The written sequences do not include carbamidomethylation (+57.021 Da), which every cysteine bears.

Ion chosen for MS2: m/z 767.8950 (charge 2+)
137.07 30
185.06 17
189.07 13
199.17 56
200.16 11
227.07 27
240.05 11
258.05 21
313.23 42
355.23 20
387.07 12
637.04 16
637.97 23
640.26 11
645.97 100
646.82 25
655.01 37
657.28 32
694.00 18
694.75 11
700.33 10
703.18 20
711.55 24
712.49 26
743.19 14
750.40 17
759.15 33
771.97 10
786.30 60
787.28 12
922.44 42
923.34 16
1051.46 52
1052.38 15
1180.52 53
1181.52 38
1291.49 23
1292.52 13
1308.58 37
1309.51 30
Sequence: LIQEEK(+8.01)ENTEQR(+10.01)
P(correct): 99%
Other contenders: -
Mass error: +0.1 ppm
Share of listed intensity explained: 73%
From protein: Liprin-alpha-1 (PPFIA1, Q13136)
Protein positions: 645-656
Annotation: [(645.97, "y(10)-H2O^2"), (786.30, "y(6)"), (199.17, "a(2)"), (1180.52, "y(9)"), (1051.46, "y(8)"), (922.44, "y(7)"), (313.23, "y(2)"), (1181.52, "y(9) iso1"), (655.01, "y(10)^2"), (1308.58, "y(10)"), (759.15, "prec-H2O^2"), (657.28, "y(5)"), (1309.51, "y(10) iso1"), (227.07, "b(2)"), (711.55, "y(11)^2"), (1291.49, "y(10)-NH3"), (355.23, "b(3)"), (185.06, "y(1)"), (923.34, "y(7) iso1"), (1052.38, "y(8) iso1"), (1292.52, "y(10)-NH3 iso1"), (787.28, "y(6) iso1"), (640.26, "y(5)-NH3")]

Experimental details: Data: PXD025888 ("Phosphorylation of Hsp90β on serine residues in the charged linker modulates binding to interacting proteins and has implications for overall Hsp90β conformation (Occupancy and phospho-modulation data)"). Species: Homo sapiens. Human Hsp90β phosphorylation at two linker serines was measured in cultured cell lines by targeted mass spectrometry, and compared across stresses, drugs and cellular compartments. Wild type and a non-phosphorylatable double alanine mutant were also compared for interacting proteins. Recorded on Orbitrap Fusion. Fragment masses are of low resolution, good to about 0.5 m/z.